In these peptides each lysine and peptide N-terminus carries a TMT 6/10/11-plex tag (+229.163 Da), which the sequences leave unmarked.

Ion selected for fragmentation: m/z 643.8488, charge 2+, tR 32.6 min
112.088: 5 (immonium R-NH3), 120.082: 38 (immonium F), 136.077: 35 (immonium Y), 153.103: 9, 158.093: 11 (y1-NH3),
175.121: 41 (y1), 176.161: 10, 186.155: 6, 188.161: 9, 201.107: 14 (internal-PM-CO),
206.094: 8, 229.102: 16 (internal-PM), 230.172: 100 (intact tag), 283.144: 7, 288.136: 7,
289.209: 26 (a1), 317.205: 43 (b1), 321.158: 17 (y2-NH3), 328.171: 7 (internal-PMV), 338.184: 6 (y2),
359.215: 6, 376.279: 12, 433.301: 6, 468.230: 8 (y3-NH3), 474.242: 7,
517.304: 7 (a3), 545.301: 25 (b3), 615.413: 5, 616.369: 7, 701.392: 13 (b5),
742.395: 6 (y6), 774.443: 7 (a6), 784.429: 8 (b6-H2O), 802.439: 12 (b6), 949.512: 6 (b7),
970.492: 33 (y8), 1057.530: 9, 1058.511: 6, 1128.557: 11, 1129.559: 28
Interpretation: SPMVGTFYR (0.99)
Formula: C56[13C]4H92N13[15N]O15S | Theoretical neutral mass: 1285.6692 Da | Precursor error: +10.8 ppm | Explained intensity: 76%

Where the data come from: The sample was digested using trypsin. Fragmentation = HCD.